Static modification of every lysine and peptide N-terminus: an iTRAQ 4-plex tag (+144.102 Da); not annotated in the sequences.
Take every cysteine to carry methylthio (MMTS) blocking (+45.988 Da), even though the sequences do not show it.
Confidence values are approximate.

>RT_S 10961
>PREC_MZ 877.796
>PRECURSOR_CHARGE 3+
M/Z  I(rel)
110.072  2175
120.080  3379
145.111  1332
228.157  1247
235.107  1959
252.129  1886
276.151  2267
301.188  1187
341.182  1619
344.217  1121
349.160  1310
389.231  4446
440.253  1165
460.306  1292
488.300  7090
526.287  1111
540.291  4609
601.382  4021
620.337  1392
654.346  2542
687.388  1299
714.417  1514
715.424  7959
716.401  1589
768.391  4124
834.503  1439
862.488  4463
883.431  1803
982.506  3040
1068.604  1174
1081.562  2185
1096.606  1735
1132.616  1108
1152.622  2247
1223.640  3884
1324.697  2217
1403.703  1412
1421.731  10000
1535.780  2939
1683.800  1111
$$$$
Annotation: y4 = 540.291, y6 = 768.391, y7 = 883.431, y8 = 982.506, y9 = 1081.562, y10 = 1152.622, y11 = 1223.640, y12 = 1324.697, y13 = 1421.731, y14 = 1535.780, b1 = 276.151, b2 = 389.231, b3 = 488.300, b4 = 601.382, b5 = 715.424, b6 = 862.488, b8 = 1096.606, b10++ = 654.346, a3 = 460.306, a6 = 834.503, a8 = 1068.604, int. PTAA = 341.182, int. PHN = 349.160, Imm-H = 110.072, Imm-F = 120.080
Top candidate: MLVINFPHNPTAAVVDLDFFAR
How sure: almost certain, 99%
Modified residues: only the fixed ones | Elemental formula: C120[13C]3H187N30[15N]O31S | Theoretical neutral mass: 2630.3801 Da | Bonds covered: 16 of 21 | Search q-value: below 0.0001 | Protein: Alanine transaminase (DN052_05880, A0A2W1K6B2) | Position in protein: 169-190 | Residues whose order the peaks leave open: P7-H8, L17-D18, F19-R22

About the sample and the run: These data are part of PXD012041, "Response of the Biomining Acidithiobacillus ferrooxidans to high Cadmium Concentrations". The biological source of the sample is Acidithiobacillus ferrooxidans ATCC 53993. Sample conditions: strain: ATCC 53993; material: cells; itraq mix: control (114), adapted to 100 mM CdSO4 (115), 60 min shock in 75 mM CdSO4 (116). Enzyme used for proteolysis: trypsin. What were the spectra measured on? TripleTOF 5600.